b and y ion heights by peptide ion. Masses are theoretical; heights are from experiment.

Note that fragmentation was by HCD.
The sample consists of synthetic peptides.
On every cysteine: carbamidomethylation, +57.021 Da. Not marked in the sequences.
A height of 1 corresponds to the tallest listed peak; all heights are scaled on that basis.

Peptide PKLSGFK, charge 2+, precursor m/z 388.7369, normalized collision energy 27
147.113, 0.27 y1; 226.155, 0.27 b2; 242.150, 0.02 b5++; 276.163, 0.02 y5++; 294.181, 0.07 y2; 339.239, 0.09 b3;
340.211, 0.11 y6++; 351.203, 0.09 y3; 426.271, 0.01 b4; 438.235, 0.28 y4; 483.293, 0.02 b5; 551.319, 1.00 y5;
630.361, 0.09 b6; 679.414, 0.70 y6

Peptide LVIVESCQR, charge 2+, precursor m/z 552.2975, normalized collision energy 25
175.119, 0.02 y1; 213.160, 1.00 b2; 303.178, 0.02 y2; 326.244, 0.31 b3; 389.679, 0.03 y6++; 425.312, 0.07 b4;
446.221, 0.22 y7++; 463.208, 0.05 y3; 495.755, 0.02 y8++; 550.240, 0.24 y4; 554.355, 0.02 b5; 679.283, 0.60 y5;
778.351, 0.57 y6; 891.435, 0.64 y7; 990.504, 0.02 y8

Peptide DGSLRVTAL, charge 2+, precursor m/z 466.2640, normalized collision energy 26
132.102, 0.62 y1; 173.056, 0.13 b2; 203.139, 0.46 y2; 260.088, 0.08 b3; 304.187, 0.06 y3; 314.674, 0.03 b6++;
365.198, 0.13 b7++; 380.240, 0.03 y7++; 400.717, 0.20 b8++; 403.255, 0.03 y4; 529.273, 0.15 b5; 559.356, 1.00 y5;
628.341, 0.23 b6; 672.440, 0.18 y6; 729.389, 0.60 b7; 759.472, 0.27 y7; 800.426, 0.95 b8; 816.494, 0.08 y8

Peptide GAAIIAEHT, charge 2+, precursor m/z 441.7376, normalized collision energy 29
120.066, 0.20 y1; 129.066, 0.20 b2; 200.103, 0.53 b3; 257.124, 0.23 y2; 285.648, 0.04 y5++; 313.187, 0.24 b4;
342.190, 0.04 y6++; 377.708, 0.02 y7++; 386.167, 0.10 y3; 413.227, 0.02 y8++; 426.271, 0.03 b5; 457.204, 0.45 y4;
570.288, 1.00 y5; 683.372, 0.24 y6; 754.409, 0.16 y7; 825.446, 0.03 y8

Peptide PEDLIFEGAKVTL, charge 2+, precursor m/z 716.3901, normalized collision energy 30
132.102, 0.04 y1; 227.103, 0.36 b2; 233.150, 0.27 y2; 332.218, 0.03 y3; 342.130, 0.95 b3; 455.214, 1.00 b4;
460.313, 0.15 y4; 531.350, 0.04 y5; 550.785, 0.02 b10++; 568.298, 0.42 b5; 588.372, 0.21 y6; 600.319, 0.20 b11++;
650.843, 0.10 b12++; 715.366, 0.14 b6; 717.414, 0.16 y7; 844.409, 0.09 b7; 864.483, 0.50 y8; 901.430, 0.03 b8;
972.467, 0.12 b9; 977.567, 0.19 y9; 1090.651, 0.04 y10; 1100.562, 0.08 b10; 1199.631, 0.09 b11; 1205.678, 0.13 y11;
1300.678, 0.02 b12; 1334.720, 0.05 y12

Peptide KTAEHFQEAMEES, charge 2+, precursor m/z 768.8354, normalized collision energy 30
106.050, 0.14 y1; 230.150, 0.03 b2; 235.092, 0.12 y2; 301.187, 0.02 b3; 364.135, 0.09 y3; 421.711, 0.06 b7++;
430.230, 0.06 b4; 486.233, 0.23 b8++; 495.176, 0.07 y4; 521.751, 1.00 b9++; 566.213, 0.03 y5; 567.289, 0.20 b5;
587.271, 0.49 b10++; 651.793, 0.64 b11++; 695.255, 0.02 y6; 714.357, 0.17 b6; 716.314, 0.40 b12++; 823.314, 0.02 y7;
842.416, 0.14 b7; 970.382, 0.01 y8; 971.458, 0.19 b8; 1042.495, 0.36 b9; 1107.441, 0.03 y9; 1173.536, 0.27 b10;
1302.578, 0.14 b11

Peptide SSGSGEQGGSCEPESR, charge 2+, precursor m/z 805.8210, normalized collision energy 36
175.071, 0.08 b2; 175.119, 0.09 y1; 232.093, 0.05 b3; 262.151, 0.28 y2; 319.125, 0.03 b4; 376.146, 0.02 b5;
391.194, 0.04 y3; 488.246, 0.82 y4; 505.189, 0.05 b6; 553.730, 0.02 y10++; 617.289, 0.13 y5; 633.247, 0.02 b7;
777.320, 0.18 y6; 864.352, 0.17 y7; 921.373, 0.29 y8; 978.395, 1.00 y9; 1106.453, 0.33 y10; 1235.496, 0.07 y11;
1292.517, 0.11 y12; 1379.549, 0.02 y13; 1436.571, 0.02 y14